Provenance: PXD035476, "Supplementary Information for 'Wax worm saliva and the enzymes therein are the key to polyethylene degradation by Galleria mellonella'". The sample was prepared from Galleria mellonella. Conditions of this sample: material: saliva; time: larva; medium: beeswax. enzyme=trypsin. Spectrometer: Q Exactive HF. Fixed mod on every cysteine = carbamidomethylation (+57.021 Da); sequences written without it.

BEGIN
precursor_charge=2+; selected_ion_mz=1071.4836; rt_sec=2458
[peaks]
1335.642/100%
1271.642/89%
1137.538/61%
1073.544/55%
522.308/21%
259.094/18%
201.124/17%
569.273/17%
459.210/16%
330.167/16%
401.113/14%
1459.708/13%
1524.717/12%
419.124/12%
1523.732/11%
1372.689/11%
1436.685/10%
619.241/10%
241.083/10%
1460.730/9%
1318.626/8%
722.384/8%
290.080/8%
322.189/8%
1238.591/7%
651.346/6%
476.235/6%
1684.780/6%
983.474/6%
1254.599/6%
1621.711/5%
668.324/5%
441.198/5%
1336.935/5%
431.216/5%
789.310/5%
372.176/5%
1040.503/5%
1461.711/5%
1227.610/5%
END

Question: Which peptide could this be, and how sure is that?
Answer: SLEECSTPTPGNM[Oxidation]AESLFR [0.99]

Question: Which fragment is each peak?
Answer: 201.124 (b2), 241.083 (internal EE-H2O), 259.094 (internal EE), 290.080 (internal EC), 322.189 (y2), 330.167 (b3), 372.176 (internal LEE), 401.113 (internal EEC-H2O), 419.124 (internal EEC), 431.216 (a4), 441.198 (b4-H2O), 459.210 (b4), 522.308 (y4), 569.273 (y10++), 619.241 (b5), 651.346 (y5), 668.324 (y12++), 722.384 (y6), 789.310 (b7-H2O), 983.474 (y8), 1073.544 (y10-CH4SO), 1137.538 (y10), 1238.591 (y11), 1271.642 (y12-CH4SO), 1318.626 (y12-NH3), 1335.642 (y12), 1372.689 (y13-CH4SO), 1436.685 (y13), 1523.732 (y14)

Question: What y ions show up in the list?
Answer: y2, y4, y5, y6, y8, y10, y11, y12, y13 and y14.